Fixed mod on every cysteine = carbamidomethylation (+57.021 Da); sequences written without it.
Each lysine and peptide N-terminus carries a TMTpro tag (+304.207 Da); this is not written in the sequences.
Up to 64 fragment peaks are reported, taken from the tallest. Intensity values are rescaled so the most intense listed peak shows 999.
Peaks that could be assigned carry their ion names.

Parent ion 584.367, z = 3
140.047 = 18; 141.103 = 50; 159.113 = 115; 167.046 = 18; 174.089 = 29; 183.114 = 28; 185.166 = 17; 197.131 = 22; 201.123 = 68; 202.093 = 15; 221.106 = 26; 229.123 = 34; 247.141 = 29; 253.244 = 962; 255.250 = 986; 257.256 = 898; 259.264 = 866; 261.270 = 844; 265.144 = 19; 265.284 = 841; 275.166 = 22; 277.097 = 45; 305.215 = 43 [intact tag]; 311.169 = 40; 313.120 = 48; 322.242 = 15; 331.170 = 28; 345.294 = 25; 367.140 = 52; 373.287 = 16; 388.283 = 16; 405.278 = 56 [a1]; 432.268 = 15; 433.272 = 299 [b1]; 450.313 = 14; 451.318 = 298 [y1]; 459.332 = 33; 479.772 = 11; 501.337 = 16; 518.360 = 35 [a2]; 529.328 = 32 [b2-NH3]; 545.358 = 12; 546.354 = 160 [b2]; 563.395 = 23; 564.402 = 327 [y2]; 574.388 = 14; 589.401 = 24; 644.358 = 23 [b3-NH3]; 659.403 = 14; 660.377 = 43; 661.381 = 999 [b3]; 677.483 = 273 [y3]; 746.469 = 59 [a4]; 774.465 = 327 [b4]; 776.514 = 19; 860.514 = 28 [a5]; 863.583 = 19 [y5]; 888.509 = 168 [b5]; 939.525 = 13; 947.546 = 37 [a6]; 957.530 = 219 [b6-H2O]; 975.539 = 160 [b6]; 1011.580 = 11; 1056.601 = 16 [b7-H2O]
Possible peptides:
* QLDLNSVLLK, probability 99%
Mods: only the fixed ones
Calculated mass: 1750.0850 Da
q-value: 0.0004
Neutral mass: 1750.079 Da

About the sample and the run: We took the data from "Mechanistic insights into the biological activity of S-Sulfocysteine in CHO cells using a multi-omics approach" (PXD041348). Sample from Cricetulus griseus. The sample: run type: fraction series; strain: CHO-K1 GS; material: cells; extract: tryptic peptides, high pH reversed-phase fraction; fraction: fraction 4. Protein digestion was performed with trypsin. The experiment used timsTOF Pro as its mass spectrometer.